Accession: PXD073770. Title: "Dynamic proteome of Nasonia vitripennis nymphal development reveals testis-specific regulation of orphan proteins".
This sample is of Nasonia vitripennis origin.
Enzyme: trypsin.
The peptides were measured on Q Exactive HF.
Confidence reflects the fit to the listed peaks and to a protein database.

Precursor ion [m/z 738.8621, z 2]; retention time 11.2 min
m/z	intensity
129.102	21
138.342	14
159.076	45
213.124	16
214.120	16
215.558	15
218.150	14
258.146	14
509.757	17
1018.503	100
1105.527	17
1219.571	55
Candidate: SAVNSPTEESKEAK
Conf.: high
Mods: none | Formula: C60H101N17O26 | Theoretical neutral mass: 1475.7104 Da | Matched intensity: 87% | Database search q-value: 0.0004 | Protein match: Uncharacterized protein (100119412, A0A7M7G403) | Protein's organism: Nasonia vitripennis | Residues whose order the peaks leave open: S1-A2, P6-E12, A13-K14
Fragment annotation:
| m/z | ion |
|---|---|
| 129.102 | y1-H2O |
| 159.076 | b2 |
| 214.120 | int. VN |
| 218.150 | y2 |
| 258.146 | b3 |
| 509.757 | y9 2+ |
| 1018.503 | y9 |
| 1105.527 | y10 |
| 1219.571 | y11 |